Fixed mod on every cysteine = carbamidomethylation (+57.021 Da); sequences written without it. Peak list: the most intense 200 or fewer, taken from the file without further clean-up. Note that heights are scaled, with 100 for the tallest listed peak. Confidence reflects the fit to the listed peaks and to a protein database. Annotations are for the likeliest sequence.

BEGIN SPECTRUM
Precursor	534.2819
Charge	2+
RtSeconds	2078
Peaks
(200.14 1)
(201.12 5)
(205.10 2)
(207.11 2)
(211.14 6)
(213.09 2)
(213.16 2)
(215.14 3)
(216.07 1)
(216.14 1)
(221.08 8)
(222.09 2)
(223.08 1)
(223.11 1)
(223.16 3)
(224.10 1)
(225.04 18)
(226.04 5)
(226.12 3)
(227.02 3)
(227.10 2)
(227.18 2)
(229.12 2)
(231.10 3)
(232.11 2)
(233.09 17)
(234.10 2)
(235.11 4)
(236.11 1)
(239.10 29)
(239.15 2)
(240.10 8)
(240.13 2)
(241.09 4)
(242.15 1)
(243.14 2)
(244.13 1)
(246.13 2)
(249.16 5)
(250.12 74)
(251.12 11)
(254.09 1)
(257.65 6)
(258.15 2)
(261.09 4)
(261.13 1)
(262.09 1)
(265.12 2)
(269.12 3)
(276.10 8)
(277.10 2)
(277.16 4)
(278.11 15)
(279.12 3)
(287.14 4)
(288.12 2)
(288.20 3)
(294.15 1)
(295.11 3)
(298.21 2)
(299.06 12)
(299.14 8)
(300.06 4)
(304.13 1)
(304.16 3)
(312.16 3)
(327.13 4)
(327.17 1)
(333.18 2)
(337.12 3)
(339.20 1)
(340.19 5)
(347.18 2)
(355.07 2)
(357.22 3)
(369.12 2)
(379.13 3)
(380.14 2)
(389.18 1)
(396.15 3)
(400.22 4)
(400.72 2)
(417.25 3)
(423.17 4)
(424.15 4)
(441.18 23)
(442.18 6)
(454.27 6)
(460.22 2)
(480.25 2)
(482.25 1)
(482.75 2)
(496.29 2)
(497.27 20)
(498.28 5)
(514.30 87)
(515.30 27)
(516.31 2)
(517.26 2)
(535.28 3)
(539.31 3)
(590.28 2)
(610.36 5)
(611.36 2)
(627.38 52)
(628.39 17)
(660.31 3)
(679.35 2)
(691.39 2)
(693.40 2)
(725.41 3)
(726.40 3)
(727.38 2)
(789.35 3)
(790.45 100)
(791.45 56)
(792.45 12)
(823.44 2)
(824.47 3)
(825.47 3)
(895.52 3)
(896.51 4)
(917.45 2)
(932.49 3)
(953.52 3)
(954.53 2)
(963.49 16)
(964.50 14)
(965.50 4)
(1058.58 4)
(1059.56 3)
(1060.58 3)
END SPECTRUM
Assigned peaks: y6 = 790.45 | y4 = 514.30 | a2 = 250.12 | y6 M+1 = 791.45 | y5 = 627.38 | y4 M+1 = 515.30 | b3 = 441.18 | y4-NH3 = 497.27 | y5 M+1 = 628.39 | b2 = 278.11 | y6 M+2 = 792.45 | a2 M+1 = 251.12 | internal YY-CO = 299.14 | b3 M+1 = 442.18 | internal LP = 211.14 | y4++ = 257.65 | y4-NH3 M+1 = 498.28 | internal PLE = 340.19 | y5-NH3 = 610.36 | internal YL-CO = 249.16 | internal YY = 327.13 | y2-NH3 = 287.14 | b3-H2O = 423.17 | y3-NH3 = 400.22 | b2-NH3 = 261.09 | internal YL = 277.16 | b3-NH3 = 424.15 | y3 = 417.25 | y2 = 304.16 | y7 = 953.52 | internal LE-CO = 215.14 | b2 M+1 = 279.12 | y4 M+2 = 516.31 | y7 M+1 = 954.53 | y4-H2O = 496.29 | internal LE = 243.14 | y5-NH3 M+1 = 611.36 | b2-NH3 M+1 = 262.09 | internal LE-CO M+1 = 216.14
Leading candidate: NYYLPLER
Conf.: almost certain
Alternative assignments: none
Elemental formula: C50H74N12O14
Precursor error: +4.2 ppm
Explained intensity: 64%
Backbone bonds with an ion: 6 of 7
Protein match: Inter-alpha-trypsin inhibitor heavy chain H4-like isoform X1 (LOC113522488, A0A6J3CFW0)
Location: 669-676
Precursor neutral mass: 1066.549 Da

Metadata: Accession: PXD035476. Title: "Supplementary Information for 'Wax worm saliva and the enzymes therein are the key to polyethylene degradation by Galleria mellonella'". The sample was prepared from Galleria mellonella. Recorded for this sample: material: saliva; time: larva; medium: beeswax. Digestion was done with trypsin. Spectra were acquired on Q Exactive HF.